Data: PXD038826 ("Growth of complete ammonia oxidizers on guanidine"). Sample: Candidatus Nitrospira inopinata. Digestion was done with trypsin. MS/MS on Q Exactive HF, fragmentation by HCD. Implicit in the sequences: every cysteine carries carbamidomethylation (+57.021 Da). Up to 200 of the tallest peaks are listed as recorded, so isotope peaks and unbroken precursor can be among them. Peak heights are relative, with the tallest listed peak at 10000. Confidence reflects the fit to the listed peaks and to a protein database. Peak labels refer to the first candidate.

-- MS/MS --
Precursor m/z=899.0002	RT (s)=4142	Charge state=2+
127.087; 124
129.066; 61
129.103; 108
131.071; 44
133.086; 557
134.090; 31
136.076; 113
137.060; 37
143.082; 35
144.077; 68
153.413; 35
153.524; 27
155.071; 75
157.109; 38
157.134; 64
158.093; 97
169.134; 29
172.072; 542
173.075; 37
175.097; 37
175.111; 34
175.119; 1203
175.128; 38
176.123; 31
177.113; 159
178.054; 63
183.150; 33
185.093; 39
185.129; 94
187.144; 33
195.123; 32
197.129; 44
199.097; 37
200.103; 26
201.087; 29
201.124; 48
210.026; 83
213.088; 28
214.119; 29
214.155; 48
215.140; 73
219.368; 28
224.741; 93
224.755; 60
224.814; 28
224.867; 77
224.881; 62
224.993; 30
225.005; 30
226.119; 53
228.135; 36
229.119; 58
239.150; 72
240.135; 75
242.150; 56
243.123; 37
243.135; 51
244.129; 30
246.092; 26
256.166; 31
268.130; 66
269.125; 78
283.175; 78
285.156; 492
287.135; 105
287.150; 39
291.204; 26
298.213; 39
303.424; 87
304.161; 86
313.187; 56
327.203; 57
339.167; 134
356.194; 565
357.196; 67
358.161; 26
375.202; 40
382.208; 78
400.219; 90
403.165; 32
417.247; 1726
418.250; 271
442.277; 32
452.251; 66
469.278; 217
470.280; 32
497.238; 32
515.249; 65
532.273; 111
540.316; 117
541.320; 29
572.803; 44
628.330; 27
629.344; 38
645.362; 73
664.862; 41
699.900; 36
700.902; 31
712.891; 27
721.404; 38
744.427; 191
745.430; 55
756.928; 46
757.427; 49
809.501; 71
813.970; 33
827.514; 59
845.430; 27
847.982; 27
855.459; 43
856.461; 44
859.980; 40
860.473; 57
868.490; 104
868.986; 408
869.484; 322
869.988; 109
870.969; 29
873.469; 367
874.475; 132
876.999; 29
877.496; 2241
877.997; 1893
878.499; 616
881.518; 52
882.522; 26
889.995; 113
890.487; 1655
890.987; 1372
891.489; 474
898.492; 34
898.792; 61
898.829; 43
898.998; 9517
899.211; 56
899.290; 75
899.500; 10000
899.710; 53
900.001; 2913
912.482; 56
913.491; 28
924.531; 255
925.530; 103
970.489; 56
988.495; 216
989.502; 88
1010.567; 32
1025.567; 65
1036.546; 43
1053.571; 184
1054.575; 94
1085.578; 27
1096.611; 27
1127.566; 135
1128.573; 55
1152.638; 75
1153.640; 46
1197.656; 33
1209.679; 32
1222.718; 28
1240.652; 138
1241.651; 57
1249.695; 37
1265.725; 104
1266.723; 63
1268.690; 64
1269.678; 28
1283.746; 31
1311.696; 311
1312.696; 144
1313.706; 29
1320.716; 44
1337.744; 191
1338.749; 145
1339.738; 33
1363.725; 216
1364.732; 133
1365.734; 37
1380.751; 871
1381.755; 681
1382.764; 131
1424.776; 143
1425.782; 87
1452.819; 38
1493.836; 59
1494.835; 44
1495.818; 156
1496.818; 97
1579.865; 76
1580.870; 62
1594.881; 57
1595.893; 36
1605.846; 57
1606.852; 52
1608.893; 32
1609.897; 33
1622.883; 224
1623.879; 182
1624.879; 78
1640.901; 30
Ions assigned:
* 144.08 = a1
* 157.11 = y1-H2O
* 157.13 = internal IA-CO
* 158.09 = y1-NH3
* 172.07 = b1
* 173.08 = b1 isotope
* 175.12 = y1
* 176.12 = y1 isotope
* 185.13 = internal IA
* 201.12 = internal EV-CO
* 215.14 = internal LE-CO
* 229.12 = internal EV
* 243.14 = internal LE
* 256.17 = internal ALA
* 268.13 = b2-NH3
* 285.16 = b2
* 287.14 = y2-NH3
* 298.21 = internal IAL
* 304.16 = y2
* 339.17 = b3-NH3
* 356.19 = b3
* 357.20 = b3 isotope
* 358.16 = internal DLE
* 400.22 = y3-NH3
* 417.25 = y3
* 418.25 = y3 isotope
* 452.25 = b4-NH3
* 469.28 = b4
* 470.28 = b4 isotope
* 515.25 = y4-NH3
* 532.27 = y4
* 540.32 = b5
* 541.32 = b5 isotope
* 572.80 = y9^2
* 628.33 = y5-NH3
* 629.34 = y10^2
* 645.36 = y5
* 664.86 = y11^2
* 712.89 = y12-NH3^2
* 721.40 = y12^2
* 744.43 = y6
* 745.43 = y6 isotope
* 756.93 = y13^2
* 757.43 = y13^2 isotope
* 809.50 = b7
* 855.46 = y7-H2O
* 856.46 = y7-H2O isotope
* 873.47 = y7
* 874.48 = y7 isotope
* 890.00 = parent-H2O^2
* 890.49 = parent-NH3^2
* 890.99 = parent-NH3^2 isotope
* 891.49 = parent-NH3^2 2nd isotope
* 899.00 = parent^2
* 899.50 = parent^2 isotope
* 900.00 = parent^2 2nd isotope
* 924.53 = b8
* 925.53 = b8 isotope
* 970.49 = y8-H2O
* 988.50 = y8
* 989.50 = y8 isotope
* 1036.55 = b9-NH3
* 1053.57 = b9
* 1054.58 = b9 isotope
* 1127.57 = y9-NH3
* 1128.57 = y9-NH3 isotope
* 1152.64 = b10
* 1153.64 = b10 isotope
* 1240.65 = y10-NH3
* 1241.65 = y10-NH3 isotope
* 1265.73 = b11
* 1266.72 = b11 isotope
* 1311.70 = y11-NH3
* 1312.70 = y11-NH3 isotope
* 1313.71 = y11-NH3 2nd isotope
* 1363.73 = b12-NH3
* 1364.73 = b12-NH3 isotope
* 1365.73 = b12-NH3 2nd isotope
* 1380.75 = b12
* 1381.76 = b12 isotope
* 1382.76 = b12 2nd isotope
* 1424.78 = y12-NH3
* 1425.78 = y12-NH3 isotope
* 1493.84 = b13
* 1494.84 = b13 isotope
* 1495.82 = y13-NH3
* 1496.82 = y13-NH3 isotope
* 1594.88 = a14
* 1595.89 = a14 isotope
* 1605.85 = b14-NH3
* 1606.85 = b14-NH3 isotope
* 1608.89 = y14-NH3
* 1609.90 = y14-NH3 isotope
* 1622.88 = b14
* 1623.88 = b14 isotope
* 1624.88 = b14 2nd isotope
Proposed sequence: [+43.0058]-QIALALRDEVLDLER (0.85); else none of these (0.15)
Molecular formula: C77H133N23O26
Calculated monoisotopic mass: 1795.9792 Da
Precursor error: +3.7 ppm
Backbone bonds with an ion: 14 of 14
Protein: 5-methyltetrahydropteroyltriglutamate--homocysteine methyltransferase (metE, A0A0S4KPR4)
Protein positions: 586-600
Precursor neutral mass: 1795.986 Da
Order taken from the database: none